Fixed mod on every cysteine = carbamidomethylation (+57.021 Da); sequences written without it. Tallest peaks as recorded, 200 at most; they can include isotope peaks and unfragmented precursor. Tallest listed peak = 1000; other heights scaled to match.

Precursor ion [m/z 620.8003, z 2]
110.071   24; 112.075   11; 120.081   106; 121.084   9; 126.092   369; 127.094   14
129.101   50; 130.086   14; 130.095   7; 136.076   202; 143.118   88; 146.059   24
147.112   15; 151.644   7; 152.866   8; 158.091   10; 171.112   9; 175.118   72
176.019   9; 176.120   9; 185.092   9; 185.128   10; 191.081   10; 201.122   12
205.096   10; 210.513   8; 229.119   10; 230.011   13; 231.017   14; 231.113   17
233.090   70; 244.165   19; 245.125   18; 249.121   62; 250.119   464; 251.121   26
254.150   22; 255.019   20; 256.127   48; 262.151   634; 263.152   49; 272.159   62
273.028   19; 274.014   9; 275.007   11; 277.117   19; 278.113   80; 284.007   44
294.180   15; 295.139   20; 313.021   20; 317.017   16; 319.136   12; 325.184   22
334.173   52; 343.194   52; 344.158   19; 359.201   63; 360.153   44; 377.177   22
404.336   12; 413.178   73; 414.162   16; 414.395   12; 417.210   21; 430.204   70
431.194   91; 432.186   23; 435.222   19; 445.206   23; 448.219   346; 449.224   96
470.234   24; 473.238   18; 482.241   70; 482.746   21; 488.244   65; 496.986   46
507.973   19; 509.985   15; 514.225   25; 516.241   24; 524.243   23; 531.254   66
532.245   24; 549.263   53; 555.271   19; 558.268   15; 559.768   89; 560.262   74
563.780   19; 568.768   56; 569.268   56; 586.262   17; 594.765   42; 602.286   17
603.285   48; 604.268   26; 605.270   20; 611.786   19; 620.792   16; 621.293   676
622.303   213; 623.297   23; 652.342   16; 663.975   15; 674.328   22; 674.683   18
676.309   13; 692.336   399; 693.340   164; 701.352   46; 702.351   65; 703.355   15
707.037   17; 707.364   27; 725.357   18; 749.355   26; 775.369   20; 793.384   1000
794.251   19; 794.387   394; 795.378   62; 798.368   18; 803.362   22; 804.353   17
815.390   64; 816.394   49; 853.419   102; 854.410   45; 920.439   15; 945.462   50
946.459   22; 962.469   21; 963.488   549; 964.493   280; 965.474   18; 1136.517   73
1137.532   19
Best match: NYK(ac)TAPFDSR
Estimated confidence: 0.99
Modifications: acetylation on K3 | Elemental formula: C55H81N15O18 | Bonds covered: 8 of 9 | Protein match: Cytochrome c oxidase subunit 6B1 (COX6B1, P14854) | Location: 11-20 | Observed mass: 1239.586 Da | Order not fixed by the main ion series: A5-P6
Ions assigned: Imm-F = 120.081; Imm-F M+1 = 121.084; Imm-K(ac)-NH3 = 126.092; Imm-K(ac)-NH3 M+1 = 127.094; Imm-Y = 136.076; Imm-K(ac) = 143.118; y1-NH3+ = 158.091; y1+ = 175.118; y1+ M+1 = 176.120; int(K(ac)T-CO) = 244.165; y2-NH3+ = 245.125; a2+ = 250.119; a2+ M+1 = 251.121; int(K(ac)T-H2O) = 254.150; y2+ = 262.151; y2+ M+1 = 263.152; int(K(ac)T) = 272.159; b2+ = 278.113; int(YK(ac)) = 334.173; y3-NH3+ = 360.153; y3+ = 377.177; int(TAPF) = 417.210; b3-H2O+ = 430.204; b3-NH3+ = 431.194; int(YK(ac)T) = 435.222; b3+ = 448.219; b3+ M+1 = 449.224; y8-H2O++ = 473.238; y4+ = 524.243; b4-H2O+ = 531.254; b4-NH3+ = 532.245; b4+ = 549.263; y9-NH3++ = 555.271; y9++ = 563.780; b5-H2O+ = 602.286; y5-NH3+ = 604.268; y5-NH3+ M+1 = 605.270; y6-H2O+ = 674.328; y6+ = 692.336; y6+ M+1 = 693.340; y7-H2O+ = 775.369; y7+ = 793.384; y7+ M+1 = 794.387; y8+ = 963.488; y8+ M+1 = 964.493

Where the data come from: The specimen is from Homo sapiens. Proteolytic enzyme: trypsin. Fragmentation | HCD.